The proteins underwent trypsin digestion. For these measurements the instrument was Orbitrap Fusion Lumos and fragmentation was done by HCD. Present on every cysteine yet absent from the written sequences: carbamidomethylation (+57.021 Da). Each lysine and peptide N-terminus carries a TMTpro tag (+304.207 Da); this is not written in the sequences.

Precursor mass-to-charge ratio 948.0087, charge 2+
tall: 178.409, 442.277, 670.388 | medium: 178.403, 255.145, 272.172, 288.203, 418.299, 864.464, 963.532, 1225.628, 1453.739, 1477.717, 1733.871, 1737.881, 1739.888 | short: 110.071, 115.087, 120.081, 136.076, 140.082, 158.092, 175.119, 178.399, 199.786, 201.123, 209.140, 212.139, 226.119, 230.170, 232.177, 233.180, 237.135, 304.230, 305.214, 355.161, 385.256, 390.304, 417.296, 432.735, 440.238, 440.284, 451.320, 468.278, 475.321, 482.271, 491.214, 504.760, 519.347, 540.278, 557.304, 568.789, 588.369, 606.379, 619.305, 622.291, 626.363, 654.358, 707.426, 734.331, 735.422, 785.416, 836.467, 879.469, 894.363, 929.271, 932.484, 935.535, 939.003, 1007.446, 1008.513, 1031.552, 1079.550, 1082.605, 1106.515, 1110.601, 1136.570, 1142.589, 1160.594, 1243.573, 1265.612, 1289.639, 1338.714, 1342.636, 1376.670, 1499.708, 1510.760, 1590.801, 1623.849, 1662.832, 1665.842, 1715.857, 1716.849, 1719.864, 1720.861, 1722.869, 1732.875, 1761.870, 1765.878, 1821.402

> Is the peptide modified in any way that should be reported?
Modifications to report: none.

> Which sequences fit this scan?
LTSEEVFDLDGIPR [secure, 99%]

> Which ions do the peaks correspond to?
* 120.08 = imm(F)
* 158.09 = y1-NH3
* 175.12 = y1
* 255.15 = y2-NH3
* 272.17 = y2
* 305.21 = whole tag
* 385.26 = y3
* 390.30 = a1
* 418.30 = b1
* 442.28 = y4
* 491.21 = int(EVFD)
* 519.35 = b2
* 540.28 = y5-NH3
* 557.30 = y5
* 588.37 = b3-H2O
* 606.38 = b3
* 670.39 = y6
* 707.43 = a4
* 735.42 = b4
* 785.42 = y7
* 836.47 = a5
* 864.46 = b5
* 932.48 = y8
* 935.54 = a6
* 939.00 = precursor-H2O 2+
* 963.53 = b6
* 1031.55 = y9
* 1082.61 = a7
* 1110.60 = b7
* 1142.59 = y10-H2O
* 1160.59 = y10
* 1225.63 = b8
* 1289.64 = y11
* 1338.71 = b9
* 1376.67 = y12
* 1453.74 = b10
* 1477.72 = y13
* 1510.76 = b11
* 1623.85 = b12

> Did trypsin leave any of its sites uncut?
Zero.

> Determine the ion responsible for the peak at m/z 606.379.
m/z 606.379: b3, the first 3 residues (LTS), charge 1+.

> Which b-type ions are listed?
b1, b2, b3, b4, b5, b6, b7, b8, b9, b10, b11 and b12.

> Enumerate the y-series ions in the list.
y1, y2, y3, y4, y5, y6, y7, y8, y9, y10, y11, y12 and y13.